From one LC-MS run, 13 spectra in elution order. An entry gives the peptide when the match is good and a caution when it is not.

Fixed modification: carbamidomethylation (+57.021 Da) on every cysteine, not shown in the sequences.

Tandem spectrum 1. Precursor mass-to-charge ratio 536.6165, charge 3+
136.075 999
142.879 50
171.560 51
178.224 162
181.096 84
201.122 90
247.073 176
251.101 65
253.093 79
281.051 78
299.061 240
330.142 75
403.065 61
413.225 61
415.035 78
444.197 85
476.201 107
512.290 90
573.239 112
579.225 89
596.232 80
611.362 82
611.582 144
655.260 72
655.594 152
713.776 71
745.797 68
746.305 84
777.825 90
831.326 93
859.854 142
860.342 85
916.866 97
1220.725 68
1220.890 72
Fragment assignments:
m/z 512.290: y4
m/z 611.362: y5
m/z 413.225: y3
Likeliest peptide: THTEVVCAVVVTHR, probability 0.60; other, probability 0.40
Precursor neutral mass: 1606.828 Da

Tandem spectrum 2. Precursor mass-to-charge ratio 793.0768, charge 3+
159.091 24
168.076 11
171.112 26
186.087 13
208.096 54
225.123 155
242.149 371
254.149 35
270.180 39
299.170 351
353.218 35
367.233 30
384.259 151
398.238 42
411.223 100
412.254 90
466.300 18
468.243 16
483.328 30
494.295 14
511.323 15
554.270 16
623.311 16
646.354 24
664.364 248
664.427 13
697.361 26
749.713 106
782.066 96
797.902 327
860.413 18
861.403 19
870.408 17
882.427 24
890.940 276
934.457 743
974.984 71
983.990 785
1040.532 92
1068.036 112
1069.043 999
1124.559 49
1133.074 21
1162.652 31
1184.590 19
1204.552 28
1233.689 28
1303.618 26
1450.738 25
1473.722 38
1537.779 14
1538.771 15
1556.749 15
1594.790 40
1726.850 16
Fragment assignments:
m/z 797.902: y14^2
m/z 890.940: y16^2
m/z 882.427: y16-NH3^2
m/z 554.270: y9^2
m/z 186.087: b2
m/z 168.076: b2-H2O
Likeliest peptide: NAAGLAVDAVIFGAGCADPLYRR, probability 0.60; other, probability 0.40
Precursor neutral mass: 2376.209 Da

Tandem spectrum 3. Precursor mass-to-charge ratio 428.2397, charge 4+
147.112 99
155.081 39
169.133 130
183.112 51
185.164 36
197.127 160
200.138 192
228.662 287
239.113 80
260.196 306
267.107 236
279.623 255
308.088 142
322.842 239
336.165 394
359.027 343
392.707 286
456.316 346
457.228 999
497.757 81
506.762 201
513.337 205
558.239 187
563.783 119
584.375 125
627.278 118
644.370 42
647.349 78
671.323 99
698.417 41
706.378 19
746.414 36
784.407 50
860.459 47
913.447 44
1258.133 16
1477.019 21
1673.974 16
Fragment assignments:
m/z 457.228: b8^2
m/z 336.165: b6^2
m/z 456.316: y4
m/z 260.196: y2
m/z 228.662: y4^2
m/z 392.707: b7^2
m/z 279.623: b5^2
m/z 267.107: b2
m/z 513.337: y5
m/z 506.762: b9^2
m/z 558.239: b5
m/z 197.127: internal-PV
m/z 169.133: internal-PV-CO
m/z 584.375: y6
m/z 563.783: b10^2
m/z 671.323: b6
m/z 147.112: y1
m/z 497.757: b9-H2O^2
m/z 239.113: a2
m/z 647.349: internal-PGHLIE
m/z 784.407: b7
m/z 913.447: b8
m/z 698.417: y7
m/z 155.081: internal-PG
Likeliest peptide: HEPGHLIEVNAGPVLK, probability 0.99
Calculated mass: 1708.9261 Da | Share of listed intensity explained: 79% | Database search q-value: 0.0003 | Precursor neutral mass: 1708.930 Da | Order taken from the database: H1-E2, P3-H5, P13-V14

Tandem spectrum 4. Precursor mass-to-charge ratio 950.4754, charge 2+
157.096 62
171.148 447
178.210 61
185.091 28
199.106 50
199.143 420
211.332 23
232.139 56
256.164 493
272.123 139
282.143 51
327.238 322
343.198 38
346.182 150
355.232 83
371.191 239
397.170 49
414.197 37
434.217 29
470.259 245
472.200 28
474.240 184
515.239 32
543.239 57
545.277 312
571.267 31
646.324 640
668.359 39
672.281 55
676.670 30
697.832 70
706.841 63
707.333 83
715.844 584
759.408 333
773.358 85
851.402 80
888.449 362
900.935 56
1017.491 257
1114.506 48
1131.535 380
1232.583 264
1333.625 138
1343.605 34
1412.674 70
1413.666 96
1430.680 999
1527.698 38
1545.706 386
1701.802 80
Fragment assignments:
m/z 1430.680: y13
m/z 646.324: y6
m/z 715.844: y13^2
m/z 256.164: b3
m/z 171.148: a2
m/z 199.143: b2
m/z 1545.706: y14
m/z 1131.535: y10
m/z 888.449: y8
m/z 759.408: y7
m/z 327.238: a4
m/z 545.277: y5
m/z 1232.583: y11
m/z 1017.491: y9
m/z 470.259: b5
m/z 371.191: internal-VGVD
m/z 474.240: y4
m/z 346.182: y3
m/z 272.123: internal-GVD
m/z 1333.625: y12
m/z 1413.666: y13-NH3
m/z 773.358: y14^2
m/z 355.232: b4
m/z 707.333: y13-NH3^2
m/z 851.402: y16^2
m/z 1701.802: y16
m/z 1412.674: y13-H2O
m/z 706.841: y13-H2O^2
m/z 157.096: internal-VG
m/z 543.239: internal-PTTNE
m/z 232.139: y2
m/z 900.935: y17^2
m/z 672.281: internal-PTTNEE
m/z 199.106: internal-PT
m/z 1114.506: y10-NH3
m/z 668.359: b7
m/z 1527.698: y14-H2O
m/z 414.197: internal-PTTN
Likeliest peptide: VVGVDPTTNEEITAQNGR, probability 0.99
Calculated mass: 1898.9334 Da | Share of listed intensity explained: 94% | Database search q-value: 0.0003 | Precursor neutral mass: 1898.936 Da | Order taken from the database: G17-R18

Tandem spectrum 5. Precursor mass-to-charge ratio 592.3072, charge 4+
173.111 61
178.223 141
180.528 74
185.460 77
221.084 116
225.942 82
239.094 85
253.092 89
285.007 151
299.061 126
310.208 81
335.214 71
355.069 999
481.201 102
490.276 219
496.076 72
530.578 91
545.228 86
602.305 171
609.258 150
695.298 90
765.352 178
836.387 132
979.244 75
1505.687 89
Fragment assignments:
m/z 490.276: y4
m/z 765.352: b8
m/z 609.258: b6
m/z 836.387: y8
m/z 481.201: b4
m/z 253.092: b2
Likeliest peptide: DHEVAGVGVTGKPVIAGSSDPAFR, probability 0.90
Calculated mass: 2365.2026 Da | Share of listed intensity explained: 24% | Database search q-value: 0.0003 | Precursor neutral mass: 2365.200 Da | Order taken from the database: D1-H2, E3-V4, A5-G6, V7-G8, V9-A16, G17-D20, P21-R24

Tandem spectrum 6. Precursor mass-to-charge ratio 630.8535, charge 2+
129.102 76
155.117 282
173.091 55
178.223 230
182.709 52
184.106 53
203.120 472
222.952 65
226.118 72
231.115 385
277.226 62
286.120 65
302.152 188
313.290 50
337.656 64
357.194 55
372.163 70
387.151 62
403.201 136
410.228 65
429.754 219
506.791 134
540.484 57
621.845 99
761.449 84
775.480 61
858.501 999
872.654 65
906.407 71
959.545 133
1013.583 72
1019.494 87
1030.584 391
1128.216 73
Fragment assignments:
m/z 858.501: y8
m/z 203.120: a2
m/z 1030.584: y10
m/z 231.115: b2
m/z 429.754: y8^2
m/z 302.152: b3
m/z 403.201: b4
m/z 506.791: y10-H2O^2
m/z 959.545: y9
m/z 621.845: precursor-H2O^2
m/z 761.449: y7
m/z 173.091: internal-AT
Likeliest peptide: VMATPSTLATLR, probability 0.90
Calculated mass: 1259.6908 Da | Share of listed intensity explained: 65% | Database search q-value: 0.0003 | Precursor neutral mass: 1259.692 Da | Order taken from the database: V1-M2, S6-R12

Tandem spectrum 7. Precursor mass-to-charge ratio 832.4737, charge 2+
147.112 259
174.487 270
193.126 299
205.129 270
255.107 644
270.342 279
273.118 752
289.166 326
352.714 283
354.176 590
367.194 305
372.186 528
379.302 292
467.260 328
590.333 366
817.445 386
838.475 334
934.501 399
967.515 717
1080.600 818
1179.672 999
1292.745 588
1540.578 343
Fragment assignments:
m/z 1179.672: y10
m/z 1080.600: y9
m/z 273.118: b3
m/z 967.515: y8
m/z 255.107: b3-H2O
m/z 354.176: b4-H2O
m/z 1292.745: y11
m/z 372.186: b4
m/z 590.333: y10^2
m/z 838.475: y7
m/z 467.260: b5-H2O
m/z 147.112: y1
Likeliest peptide: GNTVIVIEHNLDVIK, probability 0.99
Calculated mass: 1662.9305 Da | Share of listed intensity explained: 67% | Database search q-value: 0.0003 | Precursor neutral mass: 1662.933 Da | Order taken from the database: G1-T3, H9-I14

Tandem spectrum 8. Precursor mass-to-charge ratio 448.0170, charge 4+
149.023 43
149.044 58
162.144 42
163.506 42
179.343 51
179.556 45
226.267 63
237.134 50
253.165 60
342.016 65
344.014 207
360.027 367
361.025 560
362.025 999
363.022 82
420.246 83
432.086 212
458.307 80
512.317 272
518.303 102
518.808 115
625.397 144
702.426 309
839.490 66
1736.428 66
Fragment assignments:
m/z 702.426: y6
m/z 512.317: b4
m/z 625.397: b5
m/z 518.808: y9^2 iso1
m/z 518.303: y9^2
m/z 420.246: y7^2
m/z 458.307: y4
m/z 839.490: y7
m/z 253.165: b2-NH3
Likeliest peptide: LRIELEPVHPFVALR, probability 0.90
Calculated mass: 1788.0410 Da | Share of listed intensity explained: 29% | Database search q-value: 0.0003 | Precursor neutral mass: 1788.039 Da | Order taken from the database: L1-E4, P7-V8, P10-F11, V12-R15

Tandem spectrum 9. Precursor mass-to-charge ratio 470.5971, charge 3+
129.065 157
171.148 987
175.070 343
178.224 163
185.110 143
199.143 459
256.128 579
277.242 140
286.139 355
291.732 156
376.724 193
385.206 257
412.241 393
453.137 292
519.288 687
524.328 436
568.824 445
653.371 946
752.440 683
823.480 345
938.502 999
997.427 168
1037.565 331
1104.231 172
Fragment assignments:
m/z 938.502: y8
m/z 171.148: internal-VV-CO
m/z 653.371: y5
m/z 519.288: y9^2
m/z 752.440: y6
m/z 256.128: b3-H2O
m/z 199.143: internal-VV
m/z 568.824: y10^2
m/z 524.328: y4
m/z 412.241: y7^2
m/z 286.139: internal-VDA
m/z 823.480: y7
m/z 175.070: b2
m/z 1037.565: y9
m/z 385.206: internal-VVDA
m/z 376.724: y6^2
Likeliest peptide: SSVVVDAVEHLVR, probability 0.99
Calculated mass: 1408.7674 Da | Share of listed intensity explained: 86% | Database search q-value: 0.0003 | Precursor neutral mass: 1408.769 Da | Order taken from the database: H10-R13

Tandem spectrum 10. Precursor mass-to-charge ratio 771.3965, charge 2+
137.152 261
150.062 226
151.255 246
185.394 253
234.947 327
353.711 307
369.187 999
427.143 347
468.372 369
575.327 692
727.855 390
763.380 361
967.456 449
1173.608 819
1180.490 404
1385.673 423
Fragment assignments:
m/z 369.187: b3
m/z 1173.608: y9
m/z 575.327: y4
m/z 967.456: b8
m/z 1385.673: y11
Likeliest peptide: RPDSPWLDITWR, probability 0.90
Calculated mass: 1540.7787 Da | Share of listed intensity explained: 49% | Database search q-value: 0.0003 | Precursor neutral mass: 1540.778 Da | Order taken from the database: P2-D3, S4-D8, I9-R12

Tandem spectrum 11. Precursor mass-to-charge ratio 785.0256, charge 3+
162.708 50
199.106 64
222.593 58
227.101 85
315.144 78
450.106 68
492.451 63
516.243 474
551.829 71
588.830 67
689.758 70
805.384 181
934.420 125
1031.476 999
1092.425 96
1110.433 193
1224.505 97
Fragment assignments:
m/z 1031.476: y8
m/z 516.243: y8^2
m/z 1110.433: b10
m/z 805.384: y6
m/z 934.420: y7
m/z 1092.425: b10-H2O
m/z 227.101: internal-PE
m/z 315.144: b3
m/z 199.106: internal-PE-CO
Likeliest peptide: AGWYDTETGELVPECEIVER, probability 0.90
Calculated mass: 2352.0580 Da | Share of listed intensity explained: 81% | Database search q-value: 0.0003 | Precursor neutral mass: 2352.055 Da | Order taken from the database: A1-W3, Y4-E10, L11-V12, C15-R20

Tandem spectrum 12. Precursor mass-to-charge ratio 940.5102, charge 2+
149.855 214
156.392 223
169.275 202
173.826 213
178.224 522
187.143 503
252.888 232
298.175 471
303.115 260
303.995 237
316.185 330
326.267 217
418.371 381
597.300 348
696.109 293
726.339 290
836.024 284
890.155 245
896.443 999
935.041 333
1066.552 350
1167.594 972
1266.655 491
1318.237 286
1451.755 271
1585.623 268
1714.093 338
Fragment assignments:
m/z 896.443: y8
m/z 1167.594: y11
m/z 187.143: a2
m/z 1266.655: y12
m/z 298.175: b3-H2O
m/z 1066.552: y10
m/z 597.300: y5
m/z 316.185: b3
m/z 726.339: y6
m/z 1451.755: y15
Likeliest peptide: TITLGGAVTGLGIESTSFR, probability 0.90
Calculated mass: 1879.0051 Da | Share of listed intensity explained: 51% | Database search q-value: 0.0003 | Precursor neutral mass: 1879.006 Da | Order taken from the database: T1-T3, G5-A7, G10-L11, G12-I13, S15-R19

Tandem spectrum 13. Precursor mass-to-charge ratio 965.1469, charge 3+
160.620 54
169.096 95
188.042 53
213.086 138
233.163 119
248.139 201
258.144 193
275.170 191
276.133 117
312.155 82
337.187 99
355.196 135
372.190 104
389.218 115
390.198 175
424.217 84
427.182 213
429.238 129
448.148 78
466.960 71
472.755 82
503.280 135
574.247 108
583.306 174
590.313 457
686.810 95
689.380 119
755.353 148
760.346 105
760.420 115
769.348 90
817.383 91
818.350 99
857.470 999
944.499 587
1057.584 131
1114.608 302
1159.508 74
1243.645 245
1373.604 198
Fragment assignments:
m/z 857.470: y8
m/z 944.499: y9
m/z 590.313: y5
m/z 1114.608: y11
m/z 1243.645: y12
m/z 427.182: internal-PDVD
m/z 248.139: a2
m/z 1373.604: b12-NH3
m/z 258.144: y2-NH3
m/z 275.170: y2
m/z 390.198: y3
m/z 583.306: internal-PAVSID
m/z 213.086: internal-PD
m/z 355.196: internal-GLSP
m/z 503.280: y4
m/z 1057.584: y10
m/z 429.238: y8^2
m/z 689.380: y6
m/z 276.133: b2
m/z 760.420: y7
m/z 389.218: b3
m/z 574.247: internal-PDVDF
m/z 760.346: b13-H2O^2
m/z 372.190: b3-NH3
m/z 818.350: b7-H2O
m/z 169.096: internal-PA
m/z 686.810: b12-H2O^2
m/z 817.383: b14-NH3^2
m/z 769.348: b13^2
m/z 312.155: internal-PDV
m/z 472.755: y9^2
m/z 448.148: internal-GQM[+15.9949]D
m/z 1159.508: b10-NH3
Likeliest peptide: QFLGQM[+15.9949]DKPDVDFIEGLSPAVSIDQK, probability 0.99
Calculated mass: 2892.4215 Da | Share of listed intensity explained: 91% | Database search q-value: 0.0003 | Precursor neutral mass: 2892.419 Da | Order taken from the database: Q1-F2, G4-F13, Q25-K26

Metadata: The sample was prepared from Mycolicibacterium smegmatis. FLAG pull-downs were used to find interaction partners of the essential transcription factor CarD and of ApeB in Mycobacterium smegmatis. Eluates from CarD-FLAG, ApeB-FLAG and untagged wild-type strains were analysed at exponential and stationary growth phase, one run each. Sample conditions: material: cells; genotype: ApeB-FLAG; treatment: anhydrotetracycline induction; dose: 10 ng/mL anhydrotetracycline; time: exponential phase (6 h); medium: Middlebrook 7H9 with 0.2% glycerol and 0.05% Tween 80; extract: anti-FLAG immunoprecipitation eluate. Digested with trypsin. Instrument = Orbitrap Fusion Lumos; fragmentation = HCD.